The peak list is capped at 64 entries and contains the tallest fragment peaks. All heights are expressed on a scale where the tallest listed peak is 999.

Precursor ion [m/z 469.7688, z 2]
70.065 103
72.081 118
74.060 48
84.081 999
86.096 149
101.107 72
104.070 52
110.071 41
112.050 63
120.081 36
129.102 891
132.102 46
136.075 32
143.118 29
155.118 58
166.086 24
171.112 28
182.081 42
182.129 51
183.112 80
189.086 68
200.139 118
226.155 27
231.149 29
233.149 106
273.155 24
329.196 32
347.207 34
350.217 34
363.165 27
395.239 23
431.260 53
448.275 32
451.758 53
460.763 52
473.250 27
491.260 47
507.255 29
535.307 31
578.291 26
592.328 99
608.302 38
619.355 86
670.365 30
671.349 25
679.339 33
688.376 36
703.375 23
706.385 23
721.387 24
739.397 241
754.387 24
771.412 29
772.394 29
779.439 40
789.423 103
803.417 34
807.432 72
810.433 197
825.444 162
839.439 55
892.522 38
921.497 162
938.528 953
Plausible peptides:
#1 KAFGSKSTL (prob. 80%)
#2 KAFSGKSTL (prob. 15%)
Measured neutral mass: 937.523 Da
Ions assigned under the best match:
70.065 103 ?
72.081 118 ?
74.060 48 immonium T
84.081 999 immonium K-NH3
86.096 149 immonium L/I
101.107 72 a1
104.070 52 ?
110.071 41 ?
112.050 63 ?
120.081 36 immonium F
129.102 891 ?
132.102 46 y1
136.075 32 ?
143.118 29 ?
155.118 58 ?
166.086 24 ?
171.112 28 ?
182.081 42 ?
182.129 51 b2-H2O
183.112 80 b2-NH3
189.086 68 ?
200.139 118 b2
226.155 27 ?
231.149 29 ?
233.149 106 y2
273.155 24 int GSK
329.196 32 b3-H2O
347.207 34 b3
350.217 34 ?
363.165 27 int AFGS
395.239 23 ?
431.260 53 ?
448.275 32 y4
451.758 53 ?
460.763 52 prec-H2O^2
473.250 27 b5-H2O
491.260 47 b5
507.255 29 ?
535.307 31 y5
578.291 26 ?
592.328 99 y6
608.302 38 ?
619.355 86 b6
670.365 30 ?
671.349 25 ?
679.339 33 ?
688.376 36 b7-H2O
703.375 23 ?
706.385 23 b7
721.387 24 y7-H2O
739.397 241 y7
754.387 24 ?
771.412 29 ?
772.394 29 ?
779.439 40 a8
789.423 103 b8-H2O
803.417 34 ?
807.432 72 b8
810.433 197 y8
825.444 162 ?
839.439 55 ?
892.522 38 ?
921.497 162 ?
938.528 953 prec

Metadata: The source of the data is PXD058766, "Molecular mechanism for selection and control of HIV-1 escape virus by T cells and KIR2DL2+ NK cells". Species in the dataset: Homo sapiens and Human immunodeficiency virus 1. Conditions of this sample: strain: CD4.221-C*12:02; material: B lymphoblastoid cells; treatment: HIV-1 NL4-3 infection; genotype: virus wild type; time: 3 days post infection; extract: HLA class I peptides (W6/32 immunoprecipitation); fraction: odd fraction pool. No protease step here; the peptides were measured undigested. The peptides were measured on Q Exactive HF.